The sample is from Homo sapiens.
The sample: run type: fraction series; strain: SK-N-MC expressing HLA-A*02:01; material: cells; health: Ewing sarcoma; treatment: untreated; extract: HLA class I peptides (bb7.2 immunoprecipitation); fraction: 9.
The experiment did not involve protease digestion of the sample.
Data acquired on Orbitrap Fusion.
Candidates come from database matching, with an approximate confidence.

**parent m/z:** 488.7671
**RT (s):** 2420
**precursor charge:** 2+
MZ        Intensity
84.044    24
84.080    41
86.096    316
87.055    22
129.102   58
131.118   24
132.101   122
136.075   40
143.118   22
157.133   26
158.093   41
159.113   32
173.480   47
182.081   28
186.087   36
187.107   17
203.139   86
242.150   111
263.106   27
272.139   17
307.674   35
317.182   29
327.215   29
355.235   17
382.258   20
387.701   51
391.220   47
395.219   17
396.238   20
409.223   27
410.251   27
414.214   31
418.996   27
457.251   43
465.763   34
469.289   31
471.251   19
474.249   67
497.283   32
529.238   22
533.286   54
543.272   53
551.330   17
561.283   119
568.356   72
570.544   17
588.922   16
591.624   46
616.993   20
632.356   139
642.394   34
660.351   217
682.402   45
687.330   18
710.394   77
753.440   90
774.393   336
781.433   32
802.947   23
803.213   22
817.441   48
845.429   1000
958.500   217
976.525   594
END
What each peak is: 86.096 imm L/I | 87.055 imm N | 132.101 y1 | 158.093 int(NA-CO) | 159.113 int(SV-CO) | 186.087 int(NA) | 187.107 int(SV) | 203.139 y2 | 272.139 b5-H2O++ | 317.182 y3 | 327.215 b3 | 387.701 b7++ | 410.251 b4-CH4SO | 414.214 b8-H2O++ | 474.249 b4 | 497.283 b5-CH4SO | 533.286 a5 | 543.272 b5-H2O | 561.283 b5 | 632.356 a6 | 660.351 b6 | 710.394 b7-CH4SO | 774.393 b7 | 781.433 b8-CH4SO | 817.441 a8 | 845.429 b8 | 976.525 precursor
Sequence: RIGM[+15.9949]SVNAI
Confidence: secure
Calculated monoisotopic mass: 975.5172 Da
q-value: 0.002
Organism: Homo sapiens
Precursor neutral mass: 975.520 Da